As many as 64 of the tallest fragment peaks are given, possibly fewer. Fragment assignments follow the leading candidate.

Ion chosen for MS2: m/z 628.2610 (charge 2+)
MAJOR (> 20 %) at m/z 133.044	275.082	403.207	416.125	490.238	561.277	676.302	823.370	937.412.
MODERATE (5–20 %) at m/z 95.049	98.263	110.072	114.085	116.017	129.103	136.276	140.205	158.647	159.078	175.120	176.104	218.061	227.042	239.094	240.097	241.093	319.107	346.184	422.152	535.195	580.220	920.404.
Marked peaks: 133.044 [imm C(cam)]; 159.078 [b2]; 175.120 [y1]; 218.061 [internal-GC[+57.0215]]; 275.082 [internal-C[+57.0215]N]; 319.107 [b3]; 346.184 [y3]; 403.207 [y4]; 416.125 [b4-NH3]; 422.152 [internal-C[+57.0215]NF]; 490.238 [y5]; 561.277 [y6]; 580.220 [b5]; 676.302 [y7]; 823.370 [y8]; 937.412 [y9]
Possible sequences:
* TGC[+57.0215]NFDASGNGR	confident
Modified residues: carbamidomethylation on C3 | Calculated mass: 1254.5047 Da | Explained intensity: 79% | Bonds covered: 9 of 11 | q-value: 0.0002 | Neutral mass: 1254.507 Da

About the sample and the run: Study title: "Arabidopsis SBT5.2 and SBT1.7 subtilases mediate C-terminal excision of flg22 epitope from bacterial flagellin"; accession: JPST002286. The sample: organism: Arabidopsis thaliana; strain: Columbia; material: submerged culture medium; genotype: wild type; medium: B5 liquid medium with 1% sucrose; extract: Lys-C/trypsin digest. The enzyme used for digestion was trypsin. Instrument: Q Exactive; fragmentation: HCD.